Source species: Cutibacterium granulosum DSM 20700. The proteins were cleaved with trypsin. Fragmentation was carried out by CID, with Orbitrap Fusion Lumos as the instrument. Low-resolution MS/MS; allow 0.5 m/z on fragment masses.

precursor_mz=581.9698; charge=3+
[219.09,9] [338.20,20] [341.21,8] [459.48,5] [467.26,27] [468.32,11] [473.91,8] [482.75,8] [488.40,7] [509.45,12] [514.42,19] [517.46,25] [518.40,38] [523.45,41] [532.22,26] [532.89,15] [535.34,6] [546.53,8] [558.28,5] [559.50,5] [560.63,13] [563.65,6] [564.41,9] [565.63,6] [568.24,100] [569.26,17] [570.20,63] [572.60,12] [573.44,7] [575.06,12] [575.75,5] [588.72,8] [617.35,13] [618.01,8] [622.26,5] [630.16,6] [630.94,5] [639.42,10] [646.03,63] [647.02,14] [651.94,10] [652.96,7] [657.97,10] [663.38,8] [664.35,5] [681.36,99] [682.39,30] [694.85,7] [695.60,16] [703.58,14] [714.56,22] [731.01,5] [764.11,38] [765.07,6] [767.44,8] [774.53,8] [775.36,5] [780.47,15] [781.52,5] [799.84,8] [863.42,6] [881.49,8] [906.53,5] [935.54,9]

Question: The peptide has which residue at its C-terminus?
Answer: R = arginine.

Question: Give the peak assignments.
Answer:
338.20  y2 +YR
467.26  y3 +E
568.24  y4 +T
681.36  y5 +L
341.21  y5++
780.47  y6 +V
881.49  y7 +T
863.42  b8
482.75  b9++ +T
588.72  b11++ +VL
639.42  b12++ +T
663.38  y5-H2O
935.54  y8-NH3
473.91  b9-H2O++
523.45  b10-H2O++
694.85  b13-H2O++
468.32  y3 isotope
569.26  y4 isotope
682.39  y5 isotope
781.52  y6 isotope

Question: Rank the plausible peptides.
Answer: EKFTSAQATVLTEYR (99%)

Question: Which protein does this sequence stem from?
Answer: Large ribosomal subunit protein uL10 (rplJ, U1GA33), residues 15 to 29.

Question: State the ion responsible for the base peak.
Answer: m/z 568.24, ion y4, the last 4 residues (TEYR), charge 1+.

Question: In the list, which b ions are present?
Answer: b8, b9, b11 and b12.

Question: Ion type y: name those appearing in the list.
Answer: y2, y3, y4, y5, y6 and y7.